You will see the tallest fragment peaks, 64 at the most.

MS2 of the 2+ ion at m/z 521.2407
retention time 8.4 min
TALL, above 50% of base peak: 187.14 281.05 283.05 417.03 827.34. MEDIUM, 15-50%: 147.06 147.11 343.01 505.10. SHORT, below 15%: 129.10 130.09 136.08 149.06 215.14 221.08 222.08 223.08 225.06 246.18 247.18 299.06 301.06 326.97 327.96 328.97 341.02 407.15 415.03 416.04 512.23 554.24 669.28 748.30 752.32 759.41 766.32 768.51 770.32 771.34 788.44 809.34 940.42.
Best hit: TLGTDYDEK (near certain, 99%)
PTMs: none; Elemental formula: C44H68N10O19; Calculated monoisotopic mass: 1040.4662 Da; Mass error: +0.6 ppm; Explained intensity: 37%; Backbone bonds with an ion: 7 of 8; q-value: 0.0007; Residues whose order the peaks leave open: Y6-D7
Peak labels: 147.11 is y1, 554.24 is y4, 669.28 is y5, 770.32 is y6, 827.34 is y7, 940.42 is y8, 215.14 is b2, 766.32 is b7, 129.10 is y1-H2O, 130.09 is y1-NH3, 752.32 is y6-H2O, 809.34 is y7-H2O, 187.14 is a2, 512.23 is prec-H2O++, 136.08 is imm Y

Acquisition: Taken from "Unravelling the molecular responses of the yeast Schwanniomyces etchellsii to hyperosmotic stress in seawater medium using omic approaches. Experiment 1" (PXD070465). Conditions of this sample: organism: Schwanniomyces etchellsii; strain: CECT 11406; material: yeast cells. Protease for the digest: trypsin. Mass spectrometer: TripleTOF 6600+.